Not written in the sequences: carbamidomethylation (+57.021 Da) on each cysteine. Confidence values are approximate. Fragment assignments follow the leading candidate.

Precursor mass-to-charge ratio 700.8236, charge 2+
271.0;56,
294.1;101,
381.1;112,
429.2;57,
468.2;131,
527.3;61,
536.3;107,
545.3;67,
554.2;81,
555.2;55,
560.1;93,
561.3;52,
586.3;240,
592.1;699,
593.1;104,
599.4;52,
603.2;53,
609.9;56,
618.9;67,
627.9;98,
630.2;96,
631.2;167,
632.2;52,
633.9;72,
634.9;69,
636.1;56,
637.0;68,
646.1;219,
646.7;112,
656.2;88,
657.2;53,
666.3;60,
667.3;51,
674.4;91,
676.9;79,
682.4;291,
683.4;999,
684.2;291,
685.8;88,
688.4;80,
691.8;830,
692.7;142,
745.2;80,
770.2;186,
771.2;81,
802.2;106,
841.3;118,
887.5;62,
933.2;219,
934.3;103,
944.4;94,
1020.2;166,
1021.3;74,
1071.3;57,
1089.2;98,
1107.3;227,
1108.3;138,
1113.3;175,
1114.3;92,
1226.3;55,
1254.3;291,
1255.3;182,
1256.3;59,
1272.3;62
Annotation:
294.1  y2 +FK
381.1  y3 +S
468.2  y4 +S
599.4  y5 +M
656.2  y6 +G
770.2  y8 +GG
841.3  y9 +A
1113.3  y12 +GSQ
560.1  b5
631.2  b6 +A
688.4  b7 +G
745.2  b8 +G
802.2  b9 +G
933.2  b10 +M
1020.2  b11 +S
1107.3  b12 +S
554.2  b12²⁺
1254.3  b13 +F
271.0  b2-NH3
1089.2  b12-H2O
603.2  a6
691.8  precursor-H2O²⁺
632.2  b6 M+1
771.2  y8 M+1
934.3  b10 M+1
1021.3  b11 M+1
1108.3  b12 M+1
1114.3  y12 M+1
1255.3  b13 M+1
Peptide call: MRGSQAGGGMSSFK (confident)
Modified residues: none; Matched intensity: 46%; Bonds covered: 10 of 13; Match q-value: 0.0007; Organism: Mus musculus; Order not fixed by the main ion series: M1-R2, G3-Q5

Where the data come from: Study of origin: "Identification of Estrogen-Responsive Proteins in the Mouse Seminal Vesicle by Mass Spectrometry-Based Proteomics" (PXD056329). Organism: Mus musculus. Recorded for this sample: strain: CD-1; material: seminal vesicle; health: orchidectomized; treatment: vehicle (corn oil); time: 5 days daily injection, 24 h after last dose. Protein digestion was performed with trypsin. The instrument used was LTQ Orbitrap Velos. Low-resolution MS/MS; allow 0.5 m/z on fragment masses.